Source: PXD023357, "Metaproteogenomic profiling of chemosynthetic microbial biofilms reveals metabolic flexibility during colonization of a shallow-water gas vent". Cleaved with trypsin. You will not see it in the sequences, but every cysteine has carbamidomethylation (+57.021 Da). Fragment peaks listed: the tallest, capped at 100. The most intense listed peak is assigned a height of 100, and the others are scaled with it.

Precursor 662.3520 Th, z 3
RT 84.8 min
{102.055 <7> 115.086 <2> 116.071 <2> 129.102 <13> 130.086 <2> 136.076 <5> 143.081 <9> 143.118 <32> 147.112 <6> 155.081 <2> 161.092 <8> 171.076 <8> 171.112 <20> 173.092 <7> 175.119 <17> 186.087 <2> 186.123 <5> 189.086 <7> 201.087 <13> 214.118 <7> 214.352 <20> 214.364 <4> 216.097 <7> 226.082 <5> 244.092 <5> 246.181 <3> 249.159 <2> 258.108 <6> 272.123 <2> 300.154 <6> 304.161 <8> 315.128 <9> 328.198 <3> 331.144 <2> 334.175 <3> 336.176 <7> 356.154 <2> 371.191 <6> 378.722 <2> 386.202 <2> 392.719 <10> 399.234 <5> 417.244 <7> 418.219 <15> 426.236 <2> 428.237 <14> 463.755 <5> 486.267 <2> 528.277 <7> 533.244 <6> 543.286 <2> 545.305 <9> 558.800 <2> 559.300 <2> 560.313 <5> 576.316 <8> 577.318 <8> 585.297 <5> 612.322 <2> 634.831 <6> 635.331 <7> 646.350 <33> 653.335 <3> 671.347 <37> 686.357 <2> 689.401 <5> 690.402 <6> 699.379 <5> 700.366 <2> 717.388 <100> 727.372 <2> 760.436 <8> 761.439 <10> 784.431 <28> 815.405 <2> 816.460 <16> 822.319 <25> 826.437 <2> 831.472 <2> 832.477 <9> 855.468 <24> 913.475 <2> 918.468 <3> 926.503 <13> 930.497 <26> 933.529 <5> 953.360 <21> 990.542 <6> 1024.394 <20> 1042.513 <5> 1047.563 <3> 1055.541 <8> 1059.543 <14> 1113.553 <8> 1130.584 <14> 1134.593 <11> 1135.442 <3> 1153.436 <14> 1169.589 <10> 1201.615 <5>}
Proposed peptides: {"KAQASGQLAAENVATQLER": "99%"}
Mods: none | Molecular formula: C82H141N27O30 | Calculated mass: 1984.0338 Da | Error: +0.2 ppm | Matched intensity: 66% | Bond coverage: 16 of 18 | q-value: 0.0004 | Stretches of unproven order: K1-Q3
Fragment ions: y1 (175.119), y2 (304.161), y3 (417.244), y4 (545.305), y5 (646.350), y6 (717.388), y7 (816.460), y8 (930.497), y9 (1059.543), y10 (1130.584), y11 (1201.615), b3 (328.198), b4 (399.234), b5 (486.267), b6 (543.286), b7 (671.347), b7^2+ (336.176), b8 (784.431), b8^2+ (392.719), b9 (855.468), b9^2+ (428.237), b10 (926.503), b10^2+ (463.755), b11 (1055.541), b11^2+ (528.277), b12 (1169.589), b12^2+ (585.297), b13^2+ (634.831), y6-H2O (699.379), y6-NH3 (700.366), y8-NH3 (913.475), y9-NH3 (1042.513), y10-NH3 (1113.553), b7-H2O (653.335), AA-CO internal (115.086), AA internal (143.081), VA-CO internal (143.118), AT-H2O internal (155.081), VA internal (171.112), AT internal (173.092), GQ internal (186.087), NV-CO internal (186.123), AE internal (201.087), NV internal (214.118), ASG internal (216.097), EN-H2O internal (226.082), EN internal (244.092), AAE internal (272.123), AEN internal (315.128), QLE internal (371.191), SGQL internal (386.202), Imm-E (102.055), b13^2+ 13C (635.331)